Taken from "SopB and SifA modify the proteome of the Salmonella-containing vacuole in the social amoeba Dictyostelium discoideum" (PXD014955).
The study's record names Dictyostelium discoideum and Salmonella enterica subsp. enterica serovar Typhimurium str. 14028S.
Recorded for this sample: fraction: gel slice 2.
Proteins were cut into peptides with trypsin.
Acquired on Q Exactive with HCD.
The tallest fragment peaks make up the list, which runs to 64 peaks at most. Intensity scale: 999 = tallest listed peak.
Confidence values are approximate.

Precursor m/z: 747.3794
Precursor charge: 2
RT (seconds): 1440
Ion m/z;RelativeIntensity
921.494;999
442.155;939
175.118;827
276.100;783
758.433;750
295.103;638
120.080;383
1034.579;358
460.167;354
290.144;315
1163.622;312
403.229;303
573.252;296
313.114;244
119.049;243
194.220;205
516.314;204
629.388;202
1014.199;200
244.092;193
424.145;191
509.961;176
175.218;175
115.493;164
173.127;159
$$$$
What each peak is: y1 (175.118) | b2 (244.092) | y2 (290.144) | b3-H2O (313.114) | y3 (403.229) | b4-H2O (442.155) | b4 (460.167) | y4 (516.314) | b5 (573.252) | y5 (629.388) | y6 (758.433) | y7 (921.494) | y8 (1034.579) | y9 (1163.622)
Best hit: [+27.9949]-NTSELYEIILDR, 90%
Modified residues: formylation on the N-terminus
Molecular formula: C65H104N16O24
Theoretical neutral mass: 1492.7409 Da
Precursor mass error: +2.2 ppm
Share of listed intensity explained: 65%
Bond coverage: 10 of 11
Protein: TPR repeat-containing protein DDB_G0287407 (DDB_G0287407, Q54KD0)
Species: Dictyostelium discoideum
Observed mass: 1492.744 Da
Residues whose order the peaks leave open: N1-T2